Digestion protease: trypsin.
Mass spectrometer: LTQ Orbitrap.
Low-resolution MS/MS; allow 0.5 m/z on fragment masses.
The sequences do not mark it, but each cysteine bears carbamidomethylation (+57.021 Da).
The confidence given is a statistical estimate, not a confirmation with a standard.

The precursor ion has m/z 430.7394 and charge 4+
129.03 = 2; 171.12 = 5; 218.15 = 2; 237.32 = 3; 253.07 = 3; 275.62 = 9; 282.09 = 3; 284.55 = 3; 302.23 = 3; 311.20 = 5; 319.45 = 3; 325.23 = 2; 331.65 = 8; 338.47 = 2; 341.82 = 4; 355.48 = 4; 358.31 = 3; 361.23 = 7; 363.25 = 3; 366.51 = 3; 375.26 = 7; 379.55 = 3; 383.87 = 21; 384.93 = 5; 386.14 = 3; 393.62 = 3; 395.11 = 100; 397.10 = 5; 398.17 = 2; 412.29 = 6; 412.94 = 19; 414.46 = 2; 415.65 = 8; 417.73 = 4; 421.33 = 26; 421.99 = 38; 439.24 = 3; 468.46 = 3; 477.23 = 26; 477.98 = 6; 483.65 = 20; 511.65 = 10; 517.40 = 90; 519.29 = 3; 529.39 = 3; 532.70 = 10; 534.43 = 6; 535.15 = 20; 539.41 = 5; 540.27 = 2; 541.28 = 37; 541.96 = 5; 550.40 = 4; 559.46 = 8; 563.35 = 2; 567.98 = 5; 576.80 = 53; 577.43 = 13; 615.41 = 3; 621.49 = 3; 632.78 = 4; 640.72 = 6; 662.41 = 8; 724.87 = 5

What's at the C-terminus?
K = lysine.

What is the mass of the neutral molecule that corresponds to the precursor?
A neutral mass of 1718.928 Da follows from (m/z − 1.00728) × 4.

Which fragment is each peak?
ion	m/z
b2+	171.12
y7++	412.94
y8++	477.23
y13+++	483.65
y14+++	517.40
y9-H2O++ or y9-NH3++	532.70
y9++ or y15+++	541.28
y10++	576.80

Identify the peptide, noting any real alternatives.
VATPAQAQEVHDGLRK
Posterior probability: 99%

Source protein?
Os01g0841600 protein (Os01g0841600, Q8LR75), residues 177 to 192.